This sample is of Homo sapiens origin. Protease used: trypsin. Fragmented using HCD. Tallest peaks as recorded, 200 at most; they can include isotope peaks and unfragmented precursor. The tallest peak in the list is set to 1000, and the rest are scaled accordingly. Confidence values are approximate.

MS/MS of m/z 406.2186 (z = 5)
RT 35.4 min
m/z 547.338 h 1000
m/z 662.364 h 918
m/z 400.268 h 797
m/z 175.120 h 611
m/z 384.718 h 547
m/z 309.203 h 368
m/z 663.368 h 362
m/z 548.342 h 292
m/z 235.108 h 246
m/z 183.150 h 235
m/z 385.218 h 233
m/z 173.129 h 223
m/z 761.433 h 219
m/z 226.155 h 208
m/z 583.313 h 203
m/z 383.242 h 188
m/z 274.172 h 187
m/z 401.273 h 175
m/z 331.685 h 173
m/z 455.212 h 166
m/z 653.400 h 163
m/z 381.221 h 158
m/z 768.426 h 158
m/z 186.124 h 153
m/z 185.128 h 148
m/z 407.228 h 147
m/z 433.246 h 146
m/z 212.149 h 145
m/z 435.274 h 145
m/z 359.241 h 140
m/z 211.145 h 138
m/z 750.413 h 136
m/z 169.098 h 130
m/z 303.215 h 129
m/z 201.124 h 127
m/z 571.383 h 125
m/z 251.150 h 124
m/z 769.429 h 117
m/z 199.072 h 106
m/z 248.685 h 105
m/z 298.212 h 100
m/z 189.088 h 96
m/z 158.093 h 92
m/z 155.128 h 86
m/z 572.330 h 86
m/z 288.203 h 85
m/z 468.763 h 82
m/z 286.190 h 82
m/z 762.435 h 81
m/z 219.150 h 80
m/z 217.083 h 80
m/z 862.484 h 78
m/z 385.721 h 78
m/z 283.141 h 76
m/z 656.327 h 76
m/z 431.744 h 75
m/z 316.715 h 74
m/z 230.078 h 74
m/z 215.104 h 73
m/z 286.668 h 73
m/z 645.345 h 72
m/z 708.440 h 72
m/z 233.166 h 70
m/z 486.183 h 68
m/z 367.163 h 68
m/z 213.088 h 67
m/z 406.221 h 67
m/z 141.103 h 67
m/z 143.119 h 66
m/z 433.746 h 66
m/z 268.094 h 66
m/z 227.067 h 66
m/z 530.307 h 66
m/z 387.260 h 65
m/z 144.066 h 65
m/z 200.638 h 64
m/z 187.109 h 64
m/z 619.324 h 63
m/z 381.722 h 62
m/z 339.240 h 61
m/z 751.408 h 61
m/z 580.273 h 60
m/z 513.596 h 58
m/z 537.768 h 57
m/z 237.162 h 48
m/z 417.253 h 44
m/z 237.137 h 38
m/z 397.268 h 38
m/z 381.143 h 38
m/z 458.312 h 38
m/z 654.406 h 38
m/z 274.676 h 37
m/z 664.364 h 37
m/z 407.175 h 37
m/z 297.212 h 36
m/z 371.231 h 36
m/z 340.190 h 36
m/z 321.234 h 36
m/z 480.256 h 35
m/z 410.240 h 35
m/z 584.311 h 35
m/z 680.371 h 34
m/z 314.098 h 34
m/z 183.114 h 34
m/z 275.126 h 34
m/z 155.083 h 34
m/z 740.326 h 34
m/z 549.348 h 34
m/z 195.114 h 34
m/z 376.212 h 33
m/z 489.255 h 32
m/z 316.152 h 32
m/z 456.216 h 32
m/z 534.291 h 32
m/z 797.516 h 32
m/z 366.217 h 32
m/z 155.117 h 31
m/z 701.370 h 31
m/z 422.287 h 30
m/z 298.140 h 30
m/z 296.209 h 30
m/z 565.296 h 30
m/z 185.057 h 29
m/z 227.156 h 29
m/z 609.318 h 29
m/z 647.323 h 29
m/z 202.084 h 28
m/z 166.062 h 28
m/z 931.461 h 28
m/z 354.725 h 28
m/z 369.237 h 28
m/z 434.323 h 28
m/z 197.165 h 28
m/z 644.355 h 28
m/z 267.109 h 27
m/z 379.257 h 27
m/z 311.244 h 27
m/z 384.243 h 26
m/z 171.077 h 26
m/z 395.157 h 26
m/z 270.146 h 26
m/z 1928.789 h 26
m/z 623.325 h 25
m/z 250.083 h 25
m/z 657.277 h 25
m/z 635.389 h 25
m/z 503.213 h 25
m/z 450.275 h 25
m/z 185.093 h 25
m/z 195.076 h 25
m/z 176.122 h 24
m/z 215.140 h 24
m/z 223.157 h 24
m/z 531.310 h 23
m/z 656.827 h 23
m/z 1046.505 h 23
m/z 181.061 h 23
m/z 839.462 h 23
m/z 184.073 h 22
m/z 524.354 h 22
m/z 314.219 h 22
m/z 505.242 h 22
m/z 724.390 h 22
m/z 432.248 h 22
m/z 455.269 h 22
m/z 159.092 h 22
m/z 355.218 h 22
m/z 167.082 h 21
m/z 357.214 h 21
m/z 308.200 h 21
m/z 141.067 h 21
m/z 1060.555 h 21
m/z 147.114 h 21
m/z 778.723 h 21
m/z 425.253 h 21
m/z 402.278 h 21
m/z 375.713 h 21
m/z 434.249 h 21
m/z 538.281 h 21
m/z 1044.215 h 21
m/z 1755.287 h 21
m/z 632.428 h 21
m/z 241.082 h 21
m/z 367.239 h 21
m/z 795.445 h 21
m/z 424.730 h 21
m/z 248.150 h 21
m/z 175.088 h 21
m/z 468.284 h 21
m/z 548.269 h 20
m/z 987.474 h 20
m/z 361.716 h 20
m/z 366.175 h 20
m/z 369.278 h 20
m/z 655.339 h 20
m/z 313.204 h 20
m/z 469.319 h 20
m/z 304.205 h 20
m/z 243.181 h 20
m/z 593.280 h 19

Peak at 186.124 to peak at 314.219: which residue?
The spacing comes out at 128.095. That corresponds to lysine (K), residue mass 128.095.

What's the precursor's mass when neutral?
That works out to 2026.057 Da: (m/z − 1.00728) × 5.

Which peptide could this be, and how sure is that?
{"GKKPIEDPANDTVDFPKR": 0.99}

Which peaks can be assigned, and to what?
175.120 is y1+ +R, 303.215 is y2+ +K, 400.268 is y3+ +P, 200.638 is y3++, 547.338 is y4+ +F, 274.172 is y4++, 662.364 is y5+ +D, 331.685 is y5++, 761.433 is y6+ +V, 381.221 is y6++, 862.484 is y7+ +T, 431.744 is y7++, 489.255 is y8++ +D, 186.124 is b2+ +GK, 314.219 is b3+ +K, 524.354 is b5+ +PI, 653.400 is b6+ +E, 768.426 is b7+ +D, 384.718 is b7++, 433.246 is b8++ +P, 468.763 is b9++ +A, 158.093 is y1-NH3+, 286.190 is y2-NH3+, 383.242 is y3-NH3+, 530.307 is y4-NH3+, 644.355 is y5-H2O+, 480.256 is y8-H2O++, 537.768 is y9-NH3++, 169.098 is b2-NH3+, 296.209 is b3-H2O+, 635.389 is b6-H2O+, 750.413 is b7-H2O+, 375.713 is b7-H2O++, 424.730 is b8-NH3++, 406.221 is precursor^5, 173.129 is int. TV-CO, 183.114 is int. TV-H2O, 183.150 is int. PI-CO, 185.093 is int. DP-CO, 187.109 is int. VD-CO, 189.088 is int. DT-CO, 199.072 is int. DT-H2O, 201.124 is int. TV, 202.084 is int. ND-CO, 211.145 is int. PI, 213.088 is int. DP, 215.104 is int. VD, 217.083 is int. DT, 226.155 is int. KP, 230.078 is int. ND, 283.141 is int. PAN, 298.140 is int. DTV-H2O, 316.152 is int. DTV, 339.240 is int. KPI, 340.190 is int. PIE, 455.212 is int. PIED, 468.284 is int. KPIE, 176.122 is y1+ isotope, 227.156 is int. KP isotope, 274.676 is y4++ isotope, 381.722 is y6++ isotope, 384.243 is y3-NH3+ isotope, 385.218 is b7++ isotope, 385.721 is b7++ 2nd isotope, 401.273 is y3+ isotope, 402.278 is y3+ 2nd isotope, 432.248 is y7++ isotope, 433.746 is b8++ isotope, 434.249 is b8++ 2nd isotope, 456.216 is int. PIED isotope, 531.310 is y4-NH3+ isotope, 548.342 is y4+ isotope, 549.348 is y4+ 2nd isotope, 654.406 is b6+ isotope, 663.368 is y5+ isotope, 762.435 is y6+ isotope, 769.429 is b7+ isotope

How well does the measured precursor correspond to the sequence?
Against the calculated m/z of 406.2169, the error is +4.1 ppm.

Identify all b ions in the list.
b2, b3, b5, b6, b7, b8 and b9.

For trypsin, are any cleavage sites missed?
The count is 2, after K2 and K17.